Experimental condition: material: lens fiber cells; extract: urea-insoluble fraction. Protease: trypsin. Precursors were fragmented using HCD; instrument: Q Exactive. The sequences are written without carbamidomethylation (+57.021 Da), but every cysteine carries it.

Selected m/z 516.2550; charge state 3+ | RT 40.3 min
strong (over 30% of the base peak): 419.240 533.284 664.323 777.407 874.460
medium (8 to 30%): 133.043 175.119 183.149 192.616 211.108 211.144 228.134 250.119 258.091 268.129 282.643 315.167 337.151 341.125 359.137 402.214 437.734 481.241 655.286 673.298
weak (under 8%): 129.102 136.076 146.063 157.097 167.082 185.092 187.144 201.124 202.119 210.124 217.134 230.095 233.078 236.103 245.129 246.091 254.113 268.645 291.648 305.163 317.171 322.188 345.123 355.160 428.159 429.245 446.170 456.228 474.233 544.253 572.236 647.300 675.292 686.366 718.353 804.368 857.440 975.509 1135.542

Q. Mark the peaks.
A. {"133.043": "C(cam) immonium", "157.097": "internal SP-CO", "167.082": "internal SP-H2O", "175.119": "y1", "183.149": "internal PL-CO", "185.092": "internal SP", "210.124": "y3(2+)", "211.108": "b2-NH3", "211.144": "internal PL", "217.134": "internal PF-CO", "228.134": "b2", "230.095": "internal PC-CO", "245.129": "internal PF", "246.091": "internal MN", "258.091": "internal PC", "305.163": "y2-NH3", "315.167": "b3", "322.188": "y2", "345.123": "internal SPC", "359.137": "internal PCT", "402.214": "y3-NH3", "419.240": "y3", "437.734": "y7(2+)", "446.170": "internal SPCT", "456.228": "internal PLMN", "533.284": "y4", "647.300": "y5-NH3", "655.286": "b6-H2O", "664.323": "y5", "673.298": "b6", "777.407": "y6", "857.440": "y7-NH3", "874.460": "y7", "975.509": "y8", "1135.542": "y9"}

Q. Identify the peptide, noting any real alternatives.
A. VQSPCTPLMNPFR
Conf.: 0.99

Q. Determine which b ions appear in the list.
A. b2, b3 and b6.

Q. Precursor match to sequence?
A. By calculation the m/z is 516.2550, which means an error of 0.0 ppm.